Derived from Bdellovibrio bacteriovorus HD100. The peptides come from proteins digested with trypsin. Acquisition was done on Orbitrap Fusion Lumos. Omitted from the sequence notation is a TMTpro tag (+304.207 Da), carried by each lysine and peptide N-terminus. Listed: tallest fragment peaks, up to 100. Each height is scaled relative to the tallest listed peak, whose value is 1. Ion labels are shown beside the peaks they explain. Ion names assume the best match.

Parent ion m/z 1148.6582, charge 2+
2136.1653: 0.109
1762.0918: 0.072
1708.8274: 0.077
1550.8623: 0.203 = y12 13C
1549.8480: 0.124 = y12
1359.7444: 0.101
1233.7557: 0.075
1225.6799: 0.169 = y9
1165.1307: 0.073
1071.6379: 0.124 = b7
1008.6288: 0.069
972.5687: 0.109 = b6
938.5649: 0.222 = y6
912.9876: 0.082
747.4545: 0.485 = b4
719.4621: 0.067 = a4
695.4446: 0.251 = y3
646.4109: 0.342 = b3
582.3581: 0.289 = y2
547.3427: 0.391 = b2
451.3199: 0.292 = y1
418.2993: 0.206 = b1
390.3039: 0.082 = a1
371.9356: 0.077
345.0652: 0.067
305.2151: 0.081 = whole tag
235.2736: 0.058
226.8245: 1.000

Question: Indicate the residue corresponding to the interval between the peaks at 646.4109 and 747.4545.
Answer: The two peaks differ by 101.0436; this matches threonine (T), residue mass 101.0477.

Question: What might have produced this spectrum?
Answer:
1. LEVTPQVTADGSVIMK	near certain, 99%

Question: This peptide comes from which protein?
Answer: Fimbrial assembly protein (pilQ, Q6MPI6), residues 606 to 621.

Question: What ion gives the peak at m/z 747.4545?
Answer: The signal at m/z 747.4545 is annotated b4: the first 4 residues (LEVT), charge 1+.

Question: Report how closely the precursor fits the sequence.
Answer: With a calculated m/z of 1148.6575, the error comes to +0.6 ppm.